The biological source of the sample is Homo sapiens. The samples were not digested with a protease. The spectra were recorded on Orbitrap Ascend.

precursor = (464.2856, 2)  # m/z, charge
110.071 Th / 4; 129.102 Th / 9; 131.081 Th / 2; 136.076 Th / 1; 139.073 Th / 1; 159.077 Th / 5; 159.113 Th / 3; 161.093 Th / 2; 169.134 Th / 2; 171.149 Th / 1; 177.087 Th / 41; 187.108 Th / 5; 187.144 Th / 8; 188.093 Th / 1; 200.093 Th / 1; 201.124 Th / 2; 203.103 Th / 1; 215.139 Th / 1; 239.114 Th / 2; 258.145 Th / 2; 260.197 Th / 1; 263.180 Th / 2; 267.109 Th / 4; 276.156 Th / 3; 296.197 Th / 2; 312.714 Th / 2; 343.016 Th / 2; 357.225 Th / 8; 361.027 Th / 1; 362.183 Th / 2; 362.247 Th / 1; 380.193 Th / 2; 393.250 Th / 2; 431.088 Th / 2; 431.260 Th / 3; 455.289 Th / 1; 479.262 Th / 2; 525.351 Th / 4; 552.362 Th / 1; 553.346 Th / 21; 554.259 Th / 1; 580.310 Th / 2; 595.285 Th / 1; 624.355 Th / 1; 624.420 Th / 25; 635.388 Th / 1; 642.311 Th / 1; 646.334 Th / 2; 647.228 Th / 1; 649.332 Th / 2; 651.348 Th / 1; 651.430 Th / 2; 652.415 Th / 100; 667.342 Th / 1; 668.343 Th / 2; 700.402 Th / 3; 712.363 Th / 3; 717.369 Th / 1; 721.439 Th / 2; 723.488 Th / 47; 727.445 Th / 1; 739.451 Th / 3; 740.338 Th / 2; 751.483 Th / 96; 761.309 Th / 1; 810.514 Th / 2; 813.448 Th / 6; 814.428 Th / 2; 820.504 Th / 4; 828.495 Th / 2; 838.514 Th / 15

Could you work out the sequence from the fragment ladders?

The precursor has m/z 464.2856 and charge 2+, which gives a neutral mass of 926.557 Da.

y series | from C-terminus | start H2O + H+ (19.018):
y2 177.087: +158.069 = a mass that would fit A + S, or G + T
y3 276.156: +99.069 = V
y 727.445: +451.289 = an unread stretch
y 828.495: +101.050 = T
Taking the last y ion from MH+ leaves 99.07 = V

Series: b; read from: N-terminus; start: a proton (1.007):
b2 201.124: +200.117 = a mass that would fit L/I + S, or T + V
b3 357.225: +156.101 = R
b5 553.346: +196.121 = a mass that would fit P + V
b6 652.415: +99.069 = V
b7 751.483: +99.068 = V
b8 838.514: +87.031 = S
What is left from the last b ion to MH+ less water: 71.04 = A

What the steps support is VTR<196.121>VVSA; they leave the rest open.

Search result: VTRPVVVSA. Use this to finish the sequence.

196.121 Da is PV, whose residues add up to 196.121.
Its calculated mass is 926.555 Da, and the precursor gives 926.557.

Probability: 0.99
Assignments:
159.077 → y2-18
159.113 → int(VS-28)
177.087 → y2
187.108 → int(VS)
201.124 → b2
258.145 → y3-18
276.156 → y3
296.197 → int(PVV)
357.225 → b3
525.351 → a5
553.346 → b5
624.420 → a6
635.388 → b6-17
652.415 → b6
723.488 → a7
727.445 → y7
751.483 → b7
820.504 → b8-18
828.495 → y8
838.514 → b8
Likely also present: HELVTSKI (2+, m/z 463.77): y2 260.197, b2 267.109, b3 380.193, b4 479.262, b5 580.310, b6 667.342